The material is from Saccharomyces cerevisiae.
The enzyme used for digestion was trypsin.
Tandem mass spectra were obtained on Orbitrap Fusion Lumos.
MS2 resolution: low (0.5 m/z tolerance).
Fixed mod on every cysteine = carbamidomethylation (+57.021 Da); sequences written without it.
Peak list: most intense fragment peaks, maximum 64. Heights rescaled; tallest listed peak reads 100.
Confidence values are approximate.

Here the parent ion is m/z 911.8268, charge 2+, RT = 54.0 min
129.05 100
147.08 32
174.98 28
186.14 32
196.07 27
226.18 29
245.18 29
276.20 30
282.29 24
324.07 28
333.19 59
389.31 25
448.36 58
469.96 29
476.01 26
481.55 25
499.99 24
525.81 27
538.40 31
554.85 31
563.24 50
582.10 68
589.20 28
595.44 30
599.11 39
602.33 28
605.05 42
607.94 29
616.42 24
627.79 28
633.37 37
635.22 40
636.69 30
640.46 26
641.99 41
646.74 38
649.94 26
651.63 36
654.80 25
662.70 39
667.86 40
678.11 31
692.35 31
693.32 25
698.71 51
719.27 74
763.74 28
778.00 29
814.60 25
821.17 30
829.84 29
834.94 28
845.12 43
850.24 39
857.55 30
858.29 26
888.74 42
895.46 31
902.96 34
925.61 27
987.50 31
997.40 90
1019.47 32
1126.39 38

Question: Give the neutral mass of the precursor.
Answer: 1821.639 Da = 2 × (m/z − 1.00728).

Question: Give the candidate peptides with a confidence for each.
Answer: NGKDS[+79.9663]DEFGDDDDGEK
Confidence in the match: 99%

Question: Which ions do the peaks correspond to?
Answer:
147.08,y1
276.20,y2
333.19,y3
563.24,y5
678.11,y6
850.24,y8
997.40,y9
1126.39,y10
582.10,b5
129.05,y1-H2O
282.29,b3-H2O
902.96,p-H2O 2+

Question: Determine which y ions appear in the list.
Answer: y1, y2, y3, y5, y6, y8, y9 and y10.

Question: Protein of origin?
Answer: Ribosomal RNA-processing protein 12 (RRP12, Q12754), residues 1182 to 1197.

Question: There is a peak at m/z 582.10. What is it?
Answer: The peak at m/z 582.10 is the ion b5, which here means the first 5 residues (NGKDS), charge 1+.

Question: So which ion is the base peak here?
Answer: The signal at m/z 129.05 is annotated y1-H2O: the last residue (K), charge 1+ after loss of water.